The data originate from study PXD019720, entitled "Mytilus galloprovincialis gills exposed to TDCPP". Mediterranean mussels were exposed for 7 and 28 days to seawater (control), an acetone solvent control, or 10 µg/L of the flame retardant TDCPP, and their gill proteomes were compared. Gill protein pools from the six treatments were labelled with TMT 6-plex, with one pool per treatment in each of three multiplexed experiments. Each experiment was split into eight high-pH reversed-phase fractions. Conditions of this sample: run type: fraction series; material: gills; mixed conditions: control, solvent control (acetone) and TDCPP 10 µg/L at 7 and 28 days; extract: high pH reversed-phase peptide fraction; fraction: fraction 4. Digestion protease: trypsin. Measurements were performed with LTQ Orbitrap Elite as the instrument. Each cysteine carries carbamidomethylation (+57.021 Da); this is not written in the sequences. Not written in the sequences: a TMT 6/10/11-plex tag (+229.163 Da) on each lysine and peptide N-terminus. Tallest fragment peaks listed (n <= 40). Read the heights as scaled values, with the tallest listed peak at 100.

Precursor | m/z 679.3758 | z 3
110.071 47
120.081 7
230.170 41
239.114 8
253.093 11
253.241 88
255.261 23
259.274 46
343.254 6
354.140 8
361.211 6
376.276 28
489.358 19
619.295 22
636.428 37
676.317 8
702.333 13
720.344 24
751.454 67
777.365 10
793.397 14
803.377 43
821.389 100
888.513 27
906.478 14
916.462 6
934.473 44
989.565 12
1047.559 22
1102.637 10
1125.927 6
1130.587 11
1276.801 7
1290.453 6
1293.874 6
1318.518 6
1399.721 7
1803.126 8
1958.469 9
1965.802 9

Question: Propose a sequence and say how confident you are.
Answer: MEETTILTHDFLK
Estimated confidence: very strong, 99%

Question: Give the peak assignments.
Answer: 821.389 is b5, 751.454 is y4, 110.071 is immonium H, 934.473 is b6, 803.377 is b5-H2O, 230.170 is whole tag, 636.428 is y3, 376.276 is y1, 888.513 is y5, 720.344 is b4, 619.295 is b3, 1047.559 is b7, 489.358 is y2, 793.397 is a5, 906.478 is a6, 702.333 is b4-H2O, 989.565 is y6, 1130.587 is b8-H2O, 253.093 is internal-HD, 1102.637 is y7, 354.140 is internal-THD, 239.114 is internal-TH, 120.081 is immonium F, 916.462 is b6-H2O, 361.211 is b1

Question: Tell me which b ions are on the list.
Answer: b1, b3, b4, b5, b6 and b7.